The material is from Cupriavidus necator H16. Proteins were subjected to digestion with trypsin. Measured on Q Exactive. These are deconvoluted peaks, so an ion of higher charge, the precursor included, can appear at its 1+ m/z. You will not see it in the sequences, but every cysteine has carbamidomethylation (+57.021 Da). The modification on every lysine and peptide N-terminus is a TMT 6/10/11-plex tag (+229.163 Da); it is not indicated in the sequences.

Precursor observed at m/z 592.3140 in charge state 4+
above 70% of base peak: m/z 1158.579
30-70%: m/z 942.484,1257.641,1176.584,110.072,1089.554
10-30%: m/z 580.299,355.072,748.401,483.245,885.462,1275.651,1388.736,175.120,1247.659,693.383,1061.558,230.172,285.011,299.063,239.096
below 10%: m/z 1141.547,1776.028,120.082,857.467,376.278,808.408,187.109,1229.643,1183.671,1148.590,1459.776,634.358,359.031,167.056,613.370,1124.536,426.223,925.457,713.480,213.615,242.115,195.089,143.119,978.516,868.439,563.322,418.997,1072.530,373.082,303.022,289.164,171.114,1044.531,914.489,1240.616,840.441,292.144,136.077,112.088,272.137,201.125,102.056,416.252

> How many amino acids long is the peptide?
19 residues in total.

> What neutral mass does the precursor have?
2365.227 Da; that is (m/z − 1.00728) times 4.

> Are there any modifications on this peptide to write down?
No reportable modification.

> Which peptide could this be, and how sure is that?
{"WFANHGFSVLAVDLPGHNR": "99%"}

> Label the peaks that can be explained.
110.072 imm. H, 112.088 imm. R-NH3, 120.082 imm. F, 143.119 int. AV-CO, 171.114 int. AV, 175.120 y1, 187.109 int. SV, 195.089 int. HG, 213.615 y3²⁺, 230.172 cleaved tag, 272.137 y2-NH3, 289.164 y2, 292.144 int. PGH, 416.252 b1, 426.223 y3, 483.245 y4, 563.322 b2, 580.299 y5, 634.358 b3, 693.383 y6, 748.401 b4, 808.408 y7, 857.467 a5, 868.439 b5-NH3, 885.462 b5, 914.489 a6, 925.457 b6-NH3, 942.484 b6, 978.516 y9, 1061.558 a7, 1072.530 b7-NH3, 1089.554 b7, 1148.590 a8, 1158.579 b8-H2O, 1176.584 b8, 1247.659 a9, 1257.641 b9-H2O, 1275.651 b9, 1388.736 b10, 1459.776 b11

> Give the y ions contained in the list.
y1, y2, y3, y4, y5, y6, y7 and y9.

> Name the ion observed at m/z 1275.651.
Identity of m/z 1275.651: b9 - the first 9 residues (WFANHGFSV), charge 1+.